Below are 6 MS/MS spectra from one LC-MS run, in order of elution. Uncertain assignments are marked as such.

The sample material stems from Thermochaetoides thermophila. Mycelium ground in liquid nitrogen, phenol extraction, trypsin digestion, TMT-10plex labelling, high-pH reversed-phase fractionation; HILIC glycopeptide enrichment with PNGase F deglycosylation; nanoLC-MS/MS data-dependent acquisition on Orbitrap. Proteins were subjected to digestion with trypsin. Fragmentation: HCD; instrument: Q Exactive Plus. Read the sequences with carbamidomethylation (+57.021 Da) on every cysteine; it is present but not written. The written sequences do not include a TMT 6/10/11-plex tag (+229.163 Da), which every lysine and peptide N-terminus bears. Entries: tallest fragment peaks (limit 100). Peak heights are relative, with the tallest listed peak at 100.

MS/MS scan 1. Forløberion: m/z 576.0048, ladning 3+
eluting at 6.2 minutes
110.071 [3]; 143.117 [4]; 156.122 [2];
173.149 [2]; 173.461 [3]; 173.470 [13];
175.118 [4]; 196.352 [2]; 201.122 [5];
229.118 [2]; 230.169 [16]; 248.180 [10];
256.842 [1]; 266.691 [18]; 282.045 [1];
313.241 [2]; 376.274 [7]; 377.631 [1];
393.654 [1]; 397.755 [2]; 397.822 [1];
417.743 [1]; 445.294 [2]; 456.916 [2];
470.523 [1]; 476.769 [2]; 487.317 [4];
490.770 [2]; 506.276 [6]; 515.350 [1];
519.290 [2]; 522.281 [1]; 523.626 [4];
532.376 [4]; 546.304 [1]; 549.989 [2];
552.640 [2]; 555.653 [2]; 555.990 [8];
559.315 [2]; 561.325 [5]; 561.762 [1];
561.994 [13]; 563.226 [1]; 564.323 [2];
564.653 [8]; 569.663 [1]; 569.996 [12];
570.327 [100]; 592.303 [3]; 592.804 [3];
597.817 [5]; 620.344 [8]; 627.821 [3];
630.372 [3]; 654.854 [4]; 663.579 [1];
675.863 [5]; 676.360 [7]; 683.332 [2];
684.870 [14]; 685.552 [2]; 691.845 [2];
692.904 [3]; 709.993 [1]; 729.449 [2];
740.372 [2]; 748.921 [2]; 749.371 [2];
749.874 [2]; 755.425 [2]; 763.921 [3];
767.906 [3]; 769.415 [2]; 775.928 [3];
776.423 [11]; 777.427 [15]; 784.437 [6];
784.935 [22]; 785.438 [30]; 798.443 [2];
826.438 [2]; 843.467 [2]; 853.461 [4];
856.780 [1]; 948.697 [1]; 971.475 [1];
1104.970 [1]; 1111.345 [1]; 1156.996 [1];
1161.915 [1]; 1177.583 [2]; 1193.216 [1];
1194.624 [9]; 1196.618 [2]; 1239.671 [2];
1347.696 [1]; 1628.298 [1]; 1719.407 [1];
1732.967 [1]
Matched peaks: 570.327: parent-NH3+++; 266.691: y2++; 230.169: cleaved tag; 569.996: parent-H2O+++; 1194.624: b8+; 620.344: y8++; 376.274: y1+; 676.360: b9++ iso1; 597.817: b8++; 675.863: b9++; 532.376: y2+; 487.317: b2+; 630.372: y3-NH3+; 110.071: imm H; 843.467: b5+; 729.449: y4-NH3+; 1177.583: b8-NH3+; 826.438: b5-NH3+; 1239.671: y8+; 490.770: b6++; 515.350: y2-NH3+
Best match: TRPMQHVDRK [80%]
Neutral mass: 1724.993 Da

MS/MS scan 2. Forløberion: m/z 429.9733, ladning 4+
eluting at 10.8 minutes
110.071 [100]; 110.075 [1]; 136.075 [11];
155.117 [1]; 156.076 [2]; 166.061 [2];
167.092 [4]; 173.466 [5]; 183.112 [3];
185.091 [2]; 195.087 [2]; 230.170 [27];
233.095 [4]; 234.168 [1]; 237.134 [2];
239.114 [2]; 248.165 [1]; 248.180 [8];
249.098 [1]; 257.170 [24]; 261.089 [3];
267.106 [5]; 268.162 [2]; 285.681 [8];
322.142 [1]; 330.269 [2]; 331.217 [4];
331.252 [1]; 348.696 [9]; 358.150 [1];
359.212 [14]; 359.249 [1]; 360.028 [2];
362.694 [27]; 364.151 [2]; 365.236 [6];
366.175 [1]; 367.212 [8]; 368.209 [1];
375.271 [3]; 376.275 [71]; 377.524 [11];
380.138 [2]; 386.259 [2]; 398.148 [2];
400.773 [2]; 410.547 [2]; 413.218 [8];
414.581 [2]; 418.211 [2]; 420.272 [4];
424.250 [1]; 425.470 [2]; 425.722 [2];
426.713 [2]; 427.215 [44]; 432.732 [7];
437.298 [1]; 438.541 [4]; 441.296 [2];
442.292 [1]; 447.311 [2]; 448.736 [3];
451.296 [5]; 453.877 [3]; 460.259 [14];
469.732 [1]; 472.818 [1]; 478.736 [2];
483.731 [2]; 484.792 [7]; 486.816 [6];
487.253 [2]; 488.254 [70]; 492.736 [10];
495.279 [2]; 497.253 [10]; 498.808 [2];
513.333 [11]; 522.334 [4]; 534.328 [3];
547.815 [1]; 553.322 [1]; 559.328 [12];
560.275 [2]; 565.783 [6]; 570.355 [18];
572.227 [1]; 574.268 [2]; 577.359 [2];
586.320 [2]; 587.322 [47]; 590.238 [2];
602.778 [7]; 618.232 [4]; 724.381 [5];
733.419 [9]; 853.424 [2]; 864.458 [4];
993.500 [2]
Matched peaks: 110.071: imm H; 376.275: y1+; 488.254: b2+; 587.322: b3+; 427.215: b5++; 230.170: cleaved tag; 362.694: b4++; 257.170: y2++; 570.355: y3+; 460.259: a2+; 359.212: b1+; 559.328: a3+; 377.524: y7+++; 513.333: y2+; 136.075: imm Y; 492.736: b6++; 497.253: y6++; 733.419: y4+; 285.681: y3++; 367.212: y4++; 602.778: b8++; 432.732: y5++; 565.783: y7++; 267.106: internal HE; 724.381: b4+; 233.095: internal EM-CO; 864.458: y5+; 331.217: a1+; 167.092: internal GH-CO; 261.089: internal EM; 425.470: parent-H2O++++; 380.138: internal HEM-H2O; 853.424: b5+; 237.134: internal VH; 195.087: internal GH; 239.114: internal HE-CO; 410.547: y8+++; 993.500: y6+; 425.722: parent-NH3++++; 418.211: b5-H2O++; 574.268: b7++; 398.148: internal HEM; 483.731: b6-H2O++; 359.249: y1-NH3+; 366.175: internal EVH; 249.098: internal HE-H2O; 358.150: internal YGH
Best match: EEVHEMYGHK [99%]
Neutral mass: 1715.864 Da

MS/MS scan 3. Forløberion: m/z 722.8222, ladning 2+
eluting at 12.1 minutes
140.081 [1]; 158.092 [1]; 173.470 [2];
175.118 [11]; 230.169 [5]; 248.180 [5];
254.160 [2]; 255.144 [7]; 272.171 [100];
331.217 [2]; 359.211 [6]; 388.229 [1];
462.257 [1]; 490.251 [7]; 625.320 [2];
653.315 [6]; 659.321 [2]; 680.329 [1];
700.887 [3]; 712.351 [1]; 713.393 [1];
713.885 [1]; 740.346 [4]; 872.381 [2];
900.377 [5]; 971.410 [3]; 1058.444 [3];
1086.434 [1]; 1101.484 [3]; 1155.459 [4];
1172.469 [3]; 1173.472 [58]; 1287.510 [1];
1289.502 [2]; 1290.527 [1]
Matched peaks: 272.171: y2+; 1173.472: b8+; 175.118: y1+; 490.251: b2+; 255.144: y2-NH3+; 653.315: b3+; 359.211: b1+; 230.169: cleaved tag; 900.377: b5+; 740.346: b4+; 1155.459: b8-H2O+; 971.410: b6+; 1058.444: b7+; 872.381: a5+; 254.160: y2-H2O+; 331.217: a1+; 625.320: a3+; 462.257: a2+; 712.351: a4+; 158.092: y1-NH3+; 1086.434: y9+
Best match: EMYSCASDPR [99%]
Neutral mass: 1443.630 Da

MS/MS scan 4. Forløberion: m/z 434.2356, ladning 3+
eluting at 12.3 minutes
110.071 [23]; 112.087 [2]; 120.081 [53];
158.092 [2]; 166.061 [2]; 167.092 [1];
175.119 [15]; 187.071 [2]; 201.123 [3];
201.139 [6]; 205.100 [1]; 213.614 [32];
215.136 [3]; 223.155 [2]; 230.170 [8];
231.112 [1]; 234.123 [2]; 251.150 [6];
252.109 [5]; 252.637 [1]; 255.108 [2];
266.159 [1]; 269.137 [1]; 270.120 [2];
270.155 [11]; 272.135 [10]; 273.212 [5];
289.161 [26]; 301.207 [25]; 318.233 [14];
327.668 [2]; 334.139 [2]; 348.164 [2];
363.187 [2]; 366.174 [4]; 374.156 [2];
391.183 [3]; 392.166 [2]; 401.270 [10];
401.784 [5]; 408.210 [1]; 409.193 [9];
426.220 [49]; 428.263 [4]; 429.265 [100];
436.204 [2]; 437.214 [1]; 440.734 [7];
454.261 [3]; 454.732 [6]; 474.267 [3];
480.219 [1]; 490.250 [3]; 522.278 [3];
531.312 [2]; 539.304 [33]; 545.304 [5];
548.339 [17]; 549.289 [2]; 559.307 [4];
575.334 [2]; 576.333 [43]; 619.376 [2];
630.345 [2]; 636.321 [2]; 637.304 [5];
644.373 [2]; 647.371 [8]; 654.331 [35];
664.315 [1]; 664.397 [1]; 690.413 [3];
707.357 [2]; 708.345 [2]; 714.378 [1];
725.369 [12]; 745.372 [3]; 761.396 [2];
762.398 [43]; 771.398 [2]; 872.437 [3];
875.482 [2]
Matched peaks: 429.265: b2+; 120.081: imm F; 426.220: y3+; 576.333: b3+; 762.398: b5+; 654.331: y5+; 539.304: y4+; 213.614: y3++; 289.161: y2+; 301.207: b1+; 110.071: imm H; 548.339: a3+; 175.119: y1+; 725.369: y6+; 270.155: y4++; 401.270: a2+; 272.135: y2-NH3+; 409.193: y3-NH3+; 230.170: cleaved tag; 647.371: b4+; 251.150: internal LH; 637.304: y5-NH3+; 273.212: a1+; 252.109: internal HN; 559.307: b3-NH3+; 366.174: internal DLH; 522.278: y4-NH3+; 745.372: b5-NH3+; 872.437: y7+; 875.482: b6+; 327.668: y5++; 636.321: y5-H2O+; 112.087: imm R-NH3; 619.376: a4+; 630.345: b4-NH3+; 158.092: y1-NH3+; 363.187: y6++; 707.357: y6-H2O+; 334.139: internal FAD; 187.071: internal AD; 223.155: internal LH-CO; 708.345: y6-NH3+; 437.214: internal ADLH; 480.219: internal DLHN; 205.100: y3-NH3++; 408.210: y3-H2O+
Best match: AQFADLHNR [99%]
Neutral mass: 1299.685 Da

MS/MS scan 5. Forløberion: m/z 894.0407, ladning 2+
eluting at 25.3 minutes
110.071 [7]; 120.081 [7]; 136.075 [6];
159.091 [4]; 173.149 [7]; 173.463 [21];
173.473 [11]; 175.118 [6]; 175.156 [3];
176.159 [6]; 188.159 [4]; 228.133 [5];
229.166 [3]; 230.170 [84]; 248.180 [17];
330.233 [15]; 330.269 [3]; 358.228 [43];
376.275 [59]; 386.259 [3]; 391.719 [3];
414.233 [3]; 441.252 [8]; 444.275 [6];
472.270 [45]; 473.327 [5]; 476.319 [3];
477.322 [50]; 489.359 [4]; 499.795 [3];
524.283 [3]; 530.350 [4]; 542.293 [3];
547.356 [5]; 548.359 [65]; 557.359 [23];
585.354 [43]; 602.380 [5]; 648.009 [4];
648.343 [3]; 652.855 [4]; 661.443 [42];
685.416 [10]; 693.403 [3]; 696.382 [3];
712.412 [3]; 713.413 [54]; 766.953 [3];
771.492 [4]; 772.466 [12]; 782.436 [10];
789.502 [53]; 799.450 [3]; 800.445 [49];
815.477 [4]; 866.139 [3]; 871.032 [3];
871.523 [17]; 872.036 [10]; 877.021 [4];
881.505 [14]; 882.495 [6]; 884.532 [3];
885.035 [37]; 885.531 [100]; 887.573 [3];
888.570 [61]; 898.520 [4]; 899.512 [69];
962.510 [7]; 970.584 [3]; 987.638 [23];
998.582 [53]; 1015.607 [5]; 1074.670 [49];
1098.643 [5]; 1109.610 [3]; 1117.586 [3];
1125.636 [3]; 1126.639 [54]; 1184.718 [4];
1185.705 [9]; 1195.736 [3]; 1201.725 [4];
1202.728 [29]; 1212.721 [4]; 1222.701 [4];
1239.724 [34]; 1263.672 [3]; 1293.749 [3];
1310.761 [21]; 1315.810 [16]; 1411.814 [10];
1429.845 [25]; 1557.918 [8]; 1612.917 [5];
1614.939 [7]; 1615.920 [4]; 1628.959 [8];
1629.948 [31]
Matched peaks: 885.531: parent-NH3++; 230.170: cleaved tag; 899.512: b6+; 548.359: y3+; 888.570: y6+; 376.275: y1+; 713.413: b4+; 1126.639: b8+; 998.582: b7+; 789.502: y5+; 477.322: y2+; 800.445: b5+; 1074.670: y8+; 472.270: b2+; 585.354: b3+; 358.228: b1+; 661.443: y4+; 885.035: parent-H2O++; 1239.724: b9+; 1202.728: y9+; 1429.845: y11+; 987.638: y7+; 557.359: a3+; 1310.761: b10+; 871.523: a6+; 1315.810: y10+; 330.233: a1+; 881.505: b6-H2O+; 685.416: a4+; 782.436: b5-H2O+; 1411.814: b11+; 1185.705: y9-NH3+; 882.495: b6-NH3+; 444.275: a2+; 1098.643: a8+; 228.133: internal NL; 530.350: y3-H2O+; 771.492: y5-H2O+; 1184.718: y9-H2O+; 1222.701: b9-NH3+; 1109.610: b8-NH3+; 970.584: a7+; 696.382: b4-NH3+; 414.233: internal QSVV
Best match: QNLQSVVQIATK [99%]
Neutral mass: 1786.067 Da

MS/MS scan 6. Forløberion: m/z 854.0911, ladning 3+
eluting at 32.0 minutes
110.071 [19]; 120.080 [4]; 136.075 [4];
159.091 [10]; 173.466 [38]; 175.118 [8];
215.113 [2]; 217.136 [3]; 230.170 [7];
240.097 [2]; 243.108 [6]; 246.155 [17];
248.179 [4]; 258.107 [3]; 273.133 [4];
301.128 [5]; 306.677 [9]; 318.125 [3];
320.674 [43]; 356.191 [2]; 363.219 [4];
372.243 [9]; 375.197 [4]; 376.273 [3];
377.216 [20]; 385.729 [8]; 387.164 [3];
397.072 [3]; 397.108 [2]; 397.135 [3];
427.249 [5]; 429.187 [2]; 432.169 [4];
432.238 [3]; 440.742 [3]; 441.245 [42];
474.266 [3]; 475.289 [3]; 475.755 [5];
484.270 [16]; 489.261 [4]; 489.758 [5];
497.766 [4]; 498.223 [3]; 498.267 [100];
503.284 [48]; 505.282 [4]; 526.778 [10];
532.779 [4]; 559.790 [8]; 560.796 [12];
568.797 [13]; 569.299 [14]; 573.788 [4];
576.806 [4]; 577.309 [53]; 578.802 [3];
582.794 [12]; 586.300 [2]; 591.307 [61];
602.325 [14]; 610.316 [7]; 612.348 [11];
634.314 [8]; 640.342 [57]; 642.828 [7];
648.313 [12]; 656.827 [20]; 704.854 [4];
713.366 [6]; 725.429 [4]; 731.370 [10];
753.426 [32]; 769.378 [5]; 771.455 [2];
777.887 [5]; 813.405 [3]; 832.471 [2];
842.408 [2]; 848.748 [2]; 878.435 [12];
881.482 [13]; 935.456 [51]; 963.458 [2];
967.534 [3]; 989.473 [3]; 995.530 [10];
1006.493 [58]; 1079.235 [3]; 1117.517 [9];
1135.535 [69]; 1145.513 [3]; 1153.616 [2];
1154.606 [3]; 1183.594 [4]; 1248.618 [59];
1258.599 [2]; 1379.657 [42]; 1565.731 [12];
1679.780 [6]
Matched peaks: 498.267: b7++; 1135.535: y10+; 591.307: b8++; 1248.618: y11+; 1006.493: y9+; 640.342: b4+; 935.456: y8+; 503.284: b3+; 320.674: b4++; 1379.657: y12+; 441.245: b6++; 753.426: b5+; 377.216: b5++; 656.827: b9++; 110.071: imm H; 246.155: y2+; 602.325: y5+; 881.482: b6+; 878.435: y7+; 648.313: b9-NH3++; 1565.731: y13+; 582.794: b8-NH3++; 612.348: a4+; 995.530: b7+; 731.370: y6+; 159.091: imm W; 1117.517: y10-H2O+; 372.243: b2+; 175.118: y1+; 230.170: cleaved tag; 1679.780: y14+; 713.366: b10++; 243.108: internal QN; 777.887: b11++; 489.758: b7-NH3++; 769.378: b11-NH3++; 301.128: internal NW; 375.197: y3+; 489.261: b7-H2O++; 120.080: imm F; 725.429: a5+; 704.854: b10-NH3++; 432.169: internal NWM; 273.133: internal NW-CO; 989.473: y9-NH3+; 813.405: b12++; 474.266: y4+; 475.289: a3+; 258.107: internal EQ; 967.534: a7+; 318.125: internal WM; 432.238: b6-H2O++; 240.097: internal EQ-H2O; 429.187: internal QNW; 356.191: internal LQN; 215.113: internal QN-CO
Best match: AAMHLQNWMIEAGFEQVEAR [99%]
Neutral mass: 2559.251 Da